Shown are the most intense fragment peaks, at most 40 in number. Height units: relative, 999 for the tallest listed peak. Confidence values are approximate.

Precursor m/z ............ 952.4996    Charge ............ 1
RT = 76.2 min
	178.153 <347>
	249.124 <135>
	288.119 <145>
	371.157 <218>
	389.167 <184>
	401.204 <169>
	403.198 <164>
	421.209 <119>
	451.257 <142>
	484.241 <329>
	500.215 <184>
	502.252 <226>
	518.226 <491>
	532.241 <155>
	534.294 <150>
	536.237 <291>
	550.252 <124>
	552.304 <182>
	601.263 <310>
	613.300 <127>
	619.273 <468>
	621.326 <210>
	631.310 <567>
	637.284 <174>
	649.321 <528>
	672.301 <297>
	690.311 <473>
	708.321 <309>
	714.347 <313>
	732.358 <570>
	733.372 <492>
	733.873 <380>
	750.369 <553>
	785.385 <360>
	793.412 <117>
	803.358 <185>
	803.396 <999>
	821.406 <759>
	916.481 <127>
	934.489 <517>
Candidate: ISAETFTAL (likely); else GEITTFTAL (long shot)
The fragments do not clearly separate these candidates.
Neutral mass: 951.492 Da
Fragment matches (top candidate): 451.257: y4 | 552.304: y5 +T | 401.204: b4 | 502.252: b5 +T | 649.321: b6 +F | 750.369: b7 +T | 821.406: b8 +A | 534.294: y5-H2O | 484.241: b5-H2O | 631.310: b6-H2O | 732.358: b7-H2O | 803.396: b8-H2O | 621.326: a6 | 793.412: a8 | 934.489: precursor-H2O | 249.124: internal TF | 288.119: internal SAE | 389.167: internal SAET | 421.209: internal TFTA

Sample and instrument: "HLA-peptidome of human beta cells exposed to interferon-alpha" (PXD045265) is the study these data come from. The material is from Homo sapiens. HLA-I immunoprecipitation with W6/32 antibody, peptides eluted in 10% acetic acid, fractionated by RP-HPLC (odd/even pools), analysed on Ultimate 3000 RSLCnano with Fusion Lumos, C18 column, DDA, label-free. The sample: strain: ECN90 beta-cell line; material: pancreatic beta cells; treatment: interferon-alpha; fraction: odd HPLC fractions pool. Protease: none.